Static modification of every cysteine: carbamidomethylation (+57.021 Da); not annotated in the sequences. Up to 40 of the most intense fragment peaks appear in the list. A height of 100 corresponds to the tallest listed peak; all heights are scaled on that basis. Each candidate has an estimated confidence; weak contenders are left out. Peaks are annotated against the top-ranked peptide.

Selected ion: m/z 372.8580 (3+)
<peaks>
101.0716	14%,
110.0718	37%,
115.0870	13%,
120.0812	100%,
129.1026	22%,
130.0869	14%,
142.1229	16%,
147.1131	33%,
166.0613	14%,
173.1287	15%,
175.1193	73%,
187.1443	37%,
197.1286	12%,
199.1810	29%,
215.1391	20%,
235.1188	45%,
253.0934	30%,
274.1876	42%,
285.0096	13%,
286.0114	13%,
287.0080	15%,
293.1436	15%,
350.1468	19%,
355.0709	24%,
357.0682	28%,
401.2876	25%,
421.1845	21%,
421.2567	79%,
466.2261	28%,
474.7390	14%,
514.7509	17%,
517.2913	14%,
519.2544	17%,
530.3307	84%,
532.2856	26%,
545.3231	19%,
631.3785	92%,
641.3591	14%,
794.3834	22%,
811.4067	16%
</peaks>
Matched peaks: 175.1193 [y1], 274.1876 [y2], 421.2567 [y3], 811.4067 [y6], 474.7390 [y7²⁺], 421.1845 [b4], 532.2856 [y4-NH3], 794.3834 [y6-NH3], 466.2261 [y7-NH3²⁺], 514.7509 [y8-NH3²⁺], 235.1188 [int PH], 253.0934 [int HD], 350.1468 [int PHD], 101.0716 [imm. Q], 110.0718 [imm. H], 120.0812 [imm. F]
Assignment: APHDFQFVR
How sure: 0.99
Mass error: +0.8 ppm; Protein match: dipeptidyl-peptidase IV (DPP9, A0A3Q2U8J3); Location: 79-87; Stretches of unproven order: A1-P2, F5-Q6

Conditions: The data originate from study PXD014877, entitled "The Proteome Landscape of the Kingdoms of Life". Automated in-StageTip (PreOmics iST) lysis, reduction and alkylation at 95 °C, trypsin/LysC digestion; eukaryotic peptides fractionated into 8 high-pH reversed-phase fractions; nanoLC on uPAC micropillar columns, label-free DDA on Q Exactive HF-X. Sample conditions: organism: Gallus gallus; fraction: high-pH fraction 7. The proteins were cleaved with trypsin. The peptide ions were fragmented by HCD.